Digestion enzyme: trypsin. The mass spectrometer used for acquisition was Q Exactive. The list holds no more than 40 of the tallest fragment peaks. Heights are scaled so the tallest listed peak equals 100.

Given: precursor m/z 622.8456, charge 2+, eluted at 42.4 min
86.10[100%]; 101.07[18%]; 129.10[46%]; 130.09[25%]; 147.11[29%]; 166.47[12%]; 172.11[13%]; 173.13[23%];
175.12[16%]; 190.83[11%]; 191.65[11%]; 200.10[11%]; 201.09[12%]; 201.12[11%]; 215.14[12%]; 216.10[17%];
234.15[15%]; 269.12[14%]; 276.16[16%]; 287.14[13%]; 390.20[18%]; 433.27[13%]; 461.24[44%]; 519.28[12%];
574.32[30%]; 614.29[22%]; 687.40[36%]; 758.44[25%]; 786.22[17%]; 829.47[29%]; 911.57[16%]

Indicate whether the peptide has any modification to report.
No modifications to list.

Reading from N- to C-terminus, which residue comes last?
Residue: lysine (K).

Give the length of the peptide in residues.
12 residues.

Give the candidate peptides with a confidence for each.
ISTNAAIIANEK
Match confidence: 99%
Alternative assignments: none found

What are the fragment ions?
| m/z | ion |
|---|---|
| 147.11 | y1 |
| 276.16 | y2 |
| 390.20 | y3 |
| 461.24 | y4 |
| 574.32 | y5 |
| 687.40 | y6 |
| 758.44 | y7 |
| 829.47 | y8 |
| 201.12 | b2 |
| 129.10 | y1-18 |
| 130.09 | y1-17 |
| 173.13 | a2 |
| 216.10 | internal-TN |
| 269.12 | internal-TNA-18 |
| 287.14 | internal-TNA |
| 86.10 | imm(L/I) |

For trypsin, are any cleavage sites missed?
None.

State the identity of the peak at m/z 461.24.
Peak at m/z 461.24, assigned y4: the last 4 residues (ANEK), charge 1+.

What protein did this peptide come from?
Ba1 globin, like (HBE1, A0A671UR14), residues 73 to 84.

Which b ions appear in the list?
b2.